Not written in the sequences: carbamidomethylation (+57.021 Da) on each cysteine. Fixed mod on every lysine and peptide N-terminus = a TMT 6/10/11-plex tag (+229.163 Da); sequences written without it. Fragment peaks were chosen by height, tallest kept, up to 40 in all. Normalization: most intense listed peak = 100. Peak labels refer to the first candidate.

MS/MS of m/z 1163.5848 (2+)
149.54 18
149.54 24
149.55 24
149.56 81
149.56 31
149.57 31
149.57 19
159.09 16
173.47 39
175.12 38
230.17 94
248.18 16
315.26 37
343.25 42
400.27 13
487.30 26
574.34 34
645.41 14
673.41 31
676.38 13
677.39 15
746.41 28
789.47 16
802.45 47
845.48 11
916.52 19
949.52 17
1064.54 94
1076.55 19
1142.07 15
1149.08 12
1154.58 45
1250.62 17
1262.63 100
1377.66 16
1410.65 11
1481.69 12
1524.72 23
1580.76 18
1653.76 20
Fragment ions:
1262.63,y(11)
230.17,tag ion
1064.54,b(8)
802.45,b(6)
1154.58,precursor-H2O++
343.25,b(1)
175.12,y(1)
315.26,a(1)
574.34,b(4)
673.41,b(5)
746.41,y(7)
487.30,b(3)
1524.72,y(13)
1653.76,y(14)
1076.55,y(10)
916.52,y(9)
1580.76,b(12)
949.52,b(7)
1250.62,b(9)
1377.66,y(12)
159.09,imm(W)
645.41,a(5)
400.27,b(2)
1481.69,b(11)
1410.65,b(10)
845.48,y(8)
Match: IGSSVEFDWCAVSATQALR
Confidence: 99%
Modifications: only the fixed ones; Calculated monoisotopic mass: 2325.1626 Da; Mass error: -3.3 ppm; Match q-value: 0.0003; Protein match: Carbamoyl phosphate synthase arginine-specific large chain, mitochondrial (CTHT_0009410, G0S0B3); Organism: Chaetomium thermophilum; Measured neutral mass: 2325.155 Da; Stretches of unproven order: S13-L18

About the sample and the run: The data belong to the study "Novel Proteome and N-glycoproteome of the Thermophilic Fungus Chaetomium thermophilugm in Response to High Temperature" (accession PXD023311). The sample under study is from Thermochaetoides thermophila. The sample: strain: CGMCC 3.17990; material: mycelium; medium: CCM medium; time: 3 days growth; temperature: 30, 50 and 55 °C mixed in one TMT set; fraction: 11. Digestion protease: trypsin. The instrument was Q Exactive Plus, and the fragmentation method was HCD.